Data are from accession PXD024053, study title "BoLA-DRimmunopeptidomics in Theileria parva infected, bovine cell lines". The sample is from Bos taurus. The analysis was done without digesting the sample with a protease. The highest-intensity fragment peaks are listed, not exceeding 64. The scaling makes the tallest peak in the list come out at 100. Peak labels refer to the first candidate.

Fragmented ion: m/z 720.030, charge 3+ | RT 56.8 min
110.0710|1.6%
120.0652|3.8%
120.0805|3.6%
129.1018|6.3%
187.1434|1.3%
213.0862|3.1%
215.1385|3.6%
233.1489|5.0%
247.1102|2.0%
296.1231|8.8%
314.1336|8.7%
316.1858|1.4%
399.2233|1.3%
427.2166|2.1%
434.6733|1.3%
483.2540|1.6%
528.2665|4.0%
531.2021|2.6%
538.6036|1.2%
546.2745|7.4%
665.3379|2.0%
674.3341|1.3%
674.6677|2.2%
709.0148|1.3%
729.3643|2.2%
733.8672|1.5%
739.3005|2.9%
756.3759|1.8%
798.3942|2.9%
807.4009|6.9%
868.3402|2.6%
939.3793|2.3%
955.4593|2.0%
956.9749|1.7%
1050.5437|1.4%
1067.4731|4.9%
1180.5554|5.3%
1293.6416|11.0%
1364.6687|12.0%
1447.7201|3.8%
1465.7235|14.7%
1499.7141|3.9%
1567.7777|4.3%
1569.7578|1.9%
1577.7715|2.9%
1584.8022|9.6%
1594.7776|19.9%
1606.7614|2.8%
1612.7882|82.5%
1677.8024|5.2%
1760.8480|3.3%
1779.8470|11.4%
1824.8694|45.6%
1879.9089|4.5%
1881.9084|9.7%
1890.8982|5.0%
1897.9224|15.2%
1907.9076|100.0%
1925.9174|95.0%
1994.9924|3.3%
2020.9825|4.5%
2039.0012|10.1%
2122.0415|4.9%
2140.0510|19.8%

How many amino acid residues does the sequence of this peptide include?
The peptide is 20 residues long.

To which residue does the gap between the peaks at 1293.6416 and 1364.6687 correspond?
The gap equals 71.0271 and corresponds to alanine (A), which has a residue mass of 71.0371.

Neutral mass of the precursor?
Take the m/z, subtract 1.00728, multiply what remains by 3, and you get 2157.068 Da.

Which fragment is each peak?
120.0652 -> y1 +T; 233.1489 -> y2 +L; 546.2745 -> y5 +PDT; 531.2021 -> b5; 739.3005 -> b7 +AH; 868.3402 -> b8 +E; 434.6733 -> b8(2+); 939.3793 -> b9 +A; 1067.4731 -> b10 +K; 1180.5554 -> b11 +L; 1293.6416 -> b12 +I; 1364.6687 -> b13 +A; 1465.7235 -> b14 +T; 1612.7882 -> b15 +F; 1824.8694 -> b17 +PD; 1925.9174 -> b18 +T; 2039.0012 -> b19 +L; 215.1385 -> y2-18; 316.1858 -> y3-18; 528.2665 -> y5-18; 1897.9224 -> y18-17; 674.3341 -> b13-17(2+); 1447.7201 -> b14-18; 1594.7776 -> b15-18; 1907.9076 -> b18-18; 2020.9825 -> b19-18; 1584.8022 -> a15; 213.0862 -> int. PD; 296.1231 -> int. PDT-18; 314.1336 -> int. PDT; 427.2166 -> int. PDTL; 110.0710 -> imm. H; 120.0805 -> imm. F

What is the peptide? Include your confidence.
KDGDDAHEAKLIATFPDTLT
Reliability: very high, 99%

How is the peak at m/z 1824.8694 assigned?
The peak at m/z 1824.8694 is the ion b17, which here means the first 17 residues (KDGDDAHEAKLIATFPD), charge 1+.

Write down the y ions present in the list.
y1, y2 and y5.